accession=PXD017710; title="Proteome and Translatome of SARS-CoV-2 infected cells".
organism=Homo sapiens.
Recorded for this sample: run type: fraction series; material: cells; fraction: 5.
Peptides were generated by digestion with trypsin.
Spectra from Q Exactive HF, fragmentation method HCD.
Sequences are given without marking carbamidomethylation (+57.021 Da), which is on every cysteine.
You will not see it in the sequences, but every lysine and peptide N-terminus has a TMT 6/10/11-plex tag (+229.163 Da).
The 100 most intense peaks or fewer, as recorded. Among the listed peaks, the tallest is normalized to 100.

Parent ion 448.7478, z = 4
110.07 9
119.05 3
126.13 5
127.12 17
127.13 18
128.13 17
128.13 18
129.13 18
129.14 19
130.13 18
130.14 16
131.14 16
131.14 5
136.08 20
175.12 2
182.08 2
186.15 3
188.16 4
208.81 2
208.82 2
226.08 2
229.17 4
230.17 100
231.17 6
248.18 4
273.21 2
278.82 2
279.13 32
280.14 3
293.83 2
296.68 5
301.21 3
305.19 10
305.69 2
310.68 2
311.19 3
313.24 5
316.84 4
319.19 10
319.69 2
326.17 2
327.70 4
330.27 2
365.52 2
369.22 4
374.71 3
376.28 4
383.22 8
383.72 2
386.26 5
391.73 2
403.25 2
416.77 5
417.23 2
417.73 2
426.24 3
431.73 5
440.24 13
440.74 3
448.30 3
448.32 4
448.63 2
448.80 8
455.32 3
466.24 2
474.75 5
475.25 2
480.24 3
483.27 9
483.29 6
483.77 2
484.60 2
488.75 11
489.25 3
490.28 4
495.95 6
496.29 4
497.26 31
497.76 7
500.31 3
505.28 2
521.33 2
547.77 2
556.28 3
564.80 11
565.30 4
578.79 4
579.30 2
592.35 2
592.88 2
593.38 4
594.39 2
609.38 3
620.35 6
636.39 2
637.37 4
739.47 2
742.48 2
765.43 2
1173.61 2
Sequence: RGGHQNNYKPY [99%]
Mods: only the fixed ones; Formula: C74[13C]8H124N22[15N]2O21; Mass error: +2.2 ppm; Bond coverage: 8 of 10; Measured neutral mass: 1790.962 Da; Order not shown by the fragments: R1-G3
Peak annotations: cleaved tag 230.17; y2 279.13; b7++ 497.26; Y immonium 136.08; reporter ion 129.14; reporter ion 129.13; reporter ion 128.13; reporter ion 130.13; reporter ion 127.13; reporter ion 128.13; reporter ion 127.12; reporter ion 131.14; reporter ion 130.14; b6++ 440.24; b7-NH3++ 488.75; b4++ 319.19; H immonium 110.07; b5++ 383.22; b7++ iso1 497.76; cleaved tag iso1 231.17; b3-NH3 483.29; b4-NH3 620.35; reporter ion 126.13; b6-NH3++ 431.73; reporter ion 131.14; b4 637.37; b8++ 578.79; b5-NH3++ 374.71; y2 iso1 280.14; b7-NH3++ iso1 489.25; b3 500.31; a4 609.38; b6++ iso1 440.74; b9+++ 505.28; b4-NH3++ 310.68; b8++ iso1 579.30; b6+++ 293.83; b5++ iso1 383.72; b4++ iso1 319.69; y3 636.39; b5 765.43; y1 182.08